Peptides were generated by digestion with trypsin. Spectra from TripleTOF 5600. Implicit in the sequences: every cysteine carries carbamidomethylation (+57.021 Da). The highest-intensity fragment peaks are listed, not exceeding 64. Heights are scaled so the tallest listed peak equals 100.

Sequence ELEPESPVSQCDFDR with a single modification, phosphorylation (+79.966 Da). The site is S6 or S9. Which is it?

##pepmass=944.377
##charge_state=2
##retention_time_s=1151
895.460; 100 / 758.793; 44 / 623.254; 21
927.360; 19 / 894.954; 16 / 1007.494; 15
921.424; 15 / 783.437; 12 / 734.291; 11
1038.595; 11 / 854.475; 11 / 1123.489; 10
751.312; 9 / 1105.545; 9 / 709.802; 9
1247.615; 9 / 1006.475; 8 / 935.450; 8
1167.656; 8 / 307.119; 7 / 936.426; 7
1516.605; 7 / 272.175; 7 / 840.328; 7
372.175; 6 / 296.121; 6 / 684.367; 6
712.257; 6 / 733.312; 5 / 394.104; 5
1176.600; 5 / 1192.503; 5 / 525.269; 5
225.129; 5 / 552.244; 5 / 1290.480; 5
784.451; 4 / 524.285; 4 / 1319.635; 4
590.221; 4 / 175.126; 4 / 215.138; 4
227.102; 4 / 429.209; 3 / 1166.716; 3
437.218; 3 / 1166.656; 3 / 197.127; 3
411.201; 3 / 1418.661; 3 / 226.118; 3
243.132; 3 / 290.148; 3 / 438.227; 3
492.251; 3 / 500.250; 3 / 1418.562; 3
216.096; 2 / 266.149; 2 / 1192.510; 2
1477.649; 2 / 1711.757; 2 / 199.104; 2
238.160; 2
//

The ions y7+ at 927.360 and y9+ at 1123.489 fit S6 and not S9. The residue carrying it is S6: ELEPES[+79.9663]PVSQCDFDR.

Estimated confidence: 99%
What each peak is: a2+ = 215.138; b2+ = 243.132; y2+ = 290.148; b3+ = 372.175; int(PES[+79.9663]) = 394.104; y3+ = 437.218; y4+ = 552.244; int(PES[+79.9663]PV) = 590.221; y12-H3PO4++ = 709.802; y12++ = 758.793; y6+ = 840.328; y7+ = 927.360; y9+ = 1123.489; y10-H3PO4+ = 1192.503; y10+ = 1290.480; y12+ = 1516.605